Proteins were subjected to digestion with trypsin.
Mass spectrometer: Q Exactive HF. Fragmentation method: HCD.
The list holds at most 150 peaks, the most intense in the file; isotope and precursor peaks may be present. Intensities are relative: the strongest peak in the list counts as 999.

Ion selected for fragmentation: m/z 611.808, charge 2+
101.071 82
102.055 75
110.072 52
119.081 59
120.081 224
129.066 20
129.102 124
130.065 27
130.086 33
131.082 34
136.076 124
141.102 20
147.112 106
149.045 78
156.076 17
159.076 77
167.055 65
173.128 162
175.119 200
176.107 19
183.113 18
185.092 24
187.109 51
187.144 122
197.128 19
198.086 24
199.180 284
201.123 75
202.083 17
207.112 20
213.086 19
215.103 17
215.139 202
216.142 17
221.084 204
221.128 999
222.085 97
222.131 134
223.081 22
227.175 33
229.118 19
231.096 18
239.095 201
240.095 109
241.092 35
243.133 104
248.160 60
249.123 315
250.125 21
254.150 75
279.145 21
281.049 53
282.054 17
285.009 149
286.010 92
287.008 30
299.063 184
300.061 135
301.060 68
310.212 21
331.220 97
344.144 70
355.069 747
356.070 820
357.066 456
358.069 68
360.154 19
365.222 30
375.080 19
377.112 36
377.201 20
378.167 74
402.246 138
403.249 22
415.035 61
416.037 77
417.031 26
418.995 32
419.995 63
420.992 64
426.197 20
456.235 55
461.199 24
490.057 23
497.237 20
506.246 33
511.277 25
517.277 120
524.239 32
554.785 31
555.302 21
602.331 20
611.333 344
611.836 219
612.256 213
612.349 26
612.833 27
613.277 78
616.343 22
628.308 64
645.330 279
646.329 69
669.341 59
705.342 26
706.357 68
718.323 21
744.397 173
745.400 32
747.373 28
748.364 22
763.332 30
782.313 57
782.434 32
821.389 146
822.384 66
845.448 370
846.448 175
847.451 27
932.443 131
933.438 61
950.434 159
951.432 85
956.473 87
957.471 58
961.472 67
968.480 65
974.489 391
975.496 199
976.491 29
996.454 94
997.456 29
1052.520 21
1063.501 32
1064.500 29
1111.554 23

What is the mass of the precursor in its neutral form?
1221.601 Da, from (m/z − 1.00728) × 2.

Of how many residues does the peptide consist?
Residues: 10.

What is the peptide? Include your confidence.
1. TFETVQDLNR: high, 99%

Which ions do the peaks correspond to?
221.13  a2
974.49  y8
845.45  y7
249.12  b2
645.33  y5
120.08  F immonium
175.12  y1
975.50  y8 13C
846.45  y7 13C
744.40  y6
402.25  y3
222.13  a2 13C
517.28  y4
956.47  y8-H2O
101.07  Q immonium
102.06  E immonium
378.17  b3
646.33  y5 13C
628.31  y5-NH3
957.47  y8-H2O 13C
745.40  y6 13C
976.49  y8 13C2
847.45  y7 13C2
461.20  b4-H2O
403.25  y3 13C
250.13  b2 13C
360.15  b3-H2O

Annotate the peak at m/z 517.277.
The signal at m/z 517.277 corresponds to y4, namely the last 4 residues (DLNR), charge 1+.

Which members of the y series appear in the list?
y1, y3, y4, y5, y6, y7 and y8.